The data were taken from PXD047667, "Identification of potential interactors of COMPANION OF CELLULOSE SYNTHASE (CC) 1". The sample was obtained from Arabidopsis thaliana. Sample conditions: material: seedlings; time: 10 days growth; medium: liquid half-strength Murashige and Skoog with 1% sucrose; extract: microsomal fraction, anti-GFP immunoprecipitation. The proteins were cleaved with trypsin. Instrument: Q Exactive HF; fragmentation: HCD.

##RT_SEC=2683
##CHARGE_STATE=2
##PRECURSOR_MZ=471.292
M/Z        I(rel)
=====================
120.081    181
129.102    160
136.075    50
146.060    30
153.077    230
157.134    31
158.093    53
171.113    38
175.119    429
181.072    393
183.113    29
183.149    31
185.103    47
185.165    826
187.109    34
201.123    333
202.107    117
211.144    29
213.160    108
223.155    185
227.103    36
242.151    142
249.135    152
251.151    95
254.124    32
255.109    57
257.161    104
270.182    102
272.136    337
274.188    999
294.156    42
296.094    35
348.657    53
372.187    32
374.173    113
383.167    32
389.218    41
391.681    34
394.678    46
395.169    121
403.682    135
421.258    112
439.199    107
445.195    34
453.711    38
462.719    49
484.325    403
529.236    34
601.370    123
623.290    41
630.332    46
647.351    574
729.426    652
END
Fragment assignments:
y1 +R	175.119
y2 +V	274.188
y3 +D	389.218
y5 +IV	601.370
y7 +GA	729.426
b2 +VI	213.160
b3 +G	270.182
y1-NH3	158.093
y2-NH3	257.161
y3-NH3	372.187
a2	185.165
int IG	171.113
int IGA	242.151
Leading candidate: VIGAIVDVR (firm)
Modified residues: none | Share of listed intensity explained: 44% | Order taken from the database: V1-I2, I5-V6